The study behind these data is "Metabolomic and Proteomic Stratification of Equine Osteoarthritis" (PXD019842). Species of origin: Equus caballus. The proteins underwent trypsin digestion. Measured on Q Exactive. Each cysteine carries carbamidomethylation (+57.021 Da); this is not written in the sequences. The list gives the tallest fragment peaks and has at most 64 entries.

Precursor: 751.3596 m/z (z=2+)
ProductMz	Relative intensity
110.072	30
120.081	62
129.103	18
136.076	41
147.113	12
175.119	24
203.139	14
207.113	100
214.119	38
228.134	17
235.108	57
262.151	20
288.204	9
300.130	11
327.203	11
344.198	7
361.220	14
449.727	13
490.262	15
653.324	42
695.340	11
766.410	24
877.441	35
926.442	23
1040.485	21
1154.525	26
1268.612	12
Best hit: SFLNNCIYEVSR (confidence 99%)
Modifications: only the fixed ones; Elemental formula: C65H100N18O21S; Theoretical neutral mass: 1500.7031 Da; Precursor mass error: +1.0 ppm; Share of listed intensity explained: 69%; Bonds covered: 10 of 11; Protein match: Afamin (AFM, F7B3I5); Taxon: Equus caballus; Measured neutral mass: 1500.705 Da
Explained peaks:
* 175.119 = y1+
* 262.151 = y2+
* 361.220 = y3+
* 490.262 = y4+
* 653.324 = y5+
* 766.410 = y6+
* 926.442 = y7+
* 1040.485 = y8+
* 1154.525 = y9+
* 235.108 = b2+
* 207.113 = a2+
* 228.134 = internal LN
* 120.081 = imm(F)
* 136.076 = imm(Y)